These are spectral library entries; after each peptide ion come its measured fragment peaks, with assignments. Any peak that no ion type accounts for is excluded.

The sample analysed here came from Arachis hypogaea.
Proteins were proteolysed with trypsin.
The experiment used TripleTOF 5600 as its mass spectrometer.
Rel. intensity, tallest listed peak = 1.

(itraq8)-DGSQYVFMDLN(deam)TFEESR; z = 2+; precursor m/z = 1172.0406
<peaks>
1. 420.232 | 0.34 (b1)
2. 477.261 | 0.14 (b2)
3. 564.289 | 0.11 (b3)
4. 692.341 | 0.14 (b4)
5. 768.354 | 1.00 (y6)
6. 855.421 | 0.16 (b5)
7. 865.366 | 0.12 (y7-H2O)
8. 954.490 | 0.21 (b6)
9. 996.464 | 0.30 (y8)
10. 1101.547 | 0.11 (b7)
11. 1111.482 | 0.14 (y9)
12. 1163.034 | 0.14 (precursor-H2O²⁺)
13. 1163.505 | 0.12 (precursor-NH3²⁺)
</peaks>
Certainty: 0.98

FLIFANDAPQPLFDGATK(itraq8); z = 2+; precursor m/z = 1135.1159
<peaks>
1. 233.165 | 0.36 (a2)
2. 261.164 | 0.66 (b2)
3. 374.242 | 0.24 (b3)
4. 451.321 | 0.74 (y1)
5. 592.338 | 0.28 (b5)
6. 680.427 | 0.65 (y4)
7. 795.463 | 0.42 (y5)
8. 804.394 | 0.39 (b7-NH3)
9. 821.419 | 0.38 (b7)
10. 925.511 | 0.29 (y6-NH3)
11. 1152.654 | 1.00 (y8)
12. 1377.752 | 0.77 (y10)
13. 1448.780 | 0.27 (y11)
</peaks>
Certainty: 0.99